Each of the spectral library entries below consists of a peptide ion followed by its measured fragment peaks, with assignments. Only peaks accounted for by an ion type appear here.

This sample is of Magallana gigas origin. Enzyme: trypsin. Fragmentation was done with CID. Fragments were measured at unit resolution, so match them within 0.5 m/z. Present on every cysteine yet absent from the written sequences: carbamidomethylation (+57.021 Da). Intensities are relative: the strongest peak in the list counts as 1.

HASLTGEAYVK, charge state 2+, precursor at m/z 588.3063
209.08	0.13 b2+
229.10	0.03 y2-NH3+
480.31	0.06 y4+
484.29	0.02 y9++
510.30	0.02 b5+
567.29	0.02 b6+
579.45	1.00 parent-H2O++
666.34	0.05 y6+
667.51	0.03 y6+ 13C
696.37	0.04 b7+
767.40	0.15 y7+
768.43	0.05 y7+ 13C
880.48	0.07 y8+
881.43	0.03 y8+ 13C
930.38	0.05 b9+
931.46	0.04 b9+ 13C
949.44	0.04 y9-H2O+
967.45	0.37 y9+
968.44	0.13 y9+ 13C
1029.40	0.06 b10+
1030.37	0.03 b10+ 13C
1038.47	0.09 y10+
1039.50	0.05 y10+ 13C
Reliability: 99%

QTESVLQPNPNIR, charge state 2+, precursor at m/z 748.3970
482.37	0.02 y4-NH3+
499.36	0.10 y4+
500.34	0.02 y4+ 13C
527.26	0.07 b5-H2O+
528.21	0.08 b5-NH3+
545.26	0.04 b5+
613.46	0.02 y5+
640.37	0.07 b6-H2O+
641.36	0.11 b6-NH3+
658.37	0.08 b6+
659.32	0.02 b6+ 13C
710.45	1.00 y6+
711.47	0.27 y6+ 13C
739.57	0.84 parent-H2O++
768.41	0.11 b7-H2O+
786.45	0.21 b7+
787.45	0.07 b7+ 13C
838.49	0.27 y7+
839.48	0.08 y7+ 13C
951.54	0.23 y8+
952.54	0.11 y8+ 13C
997.46	0.04 b9+
1137.63	0.04 y10+
1321.74	0.02 b12+
Reliability: 99%

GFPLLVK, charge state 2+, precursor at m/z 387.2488
120.10	0.05 imm. F
147.17	0.03 y1+
177.08	0.28 a2+
205.06	0.28 b2+
285.29	0.40 y5++
359.31	0.02 y3+
378.05	0.19 parent-H2O++
569.39	1.00 y5+
570.35	0.08 y5+ 13C
627.47	0.01 b6+
Reliability: 90%

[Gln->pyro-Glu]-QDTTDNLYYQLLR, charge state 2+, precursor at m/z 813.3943
288.26	0.10 y2+
401.44	0.15 y3+
526.16	0.09 b5-H2O+
529.32	0.35 y4+
650.09	0.07 y10++
692.43	0.84 y5+
693.41	0.07 y5+ 13C
771.36	1.00 b7+
772.45	0.10 b7+ 13C
804.43	0.21 parent-H2O++
855.50	0.94 y6+
856.48	0.10 y6+ 13C
917.42	0.18 b8-NH3+
934.32	0.60 b8+
968.55	0.19 y7+
1080.50	0.08 b9-NH3+
1082.60	0.18 y8+
1097.32	0.32 b9+
1338.52	0.21 b11+
1451.68	0.40 b12+
1452.69	0.08 b12+ 13C
Reliability: 99%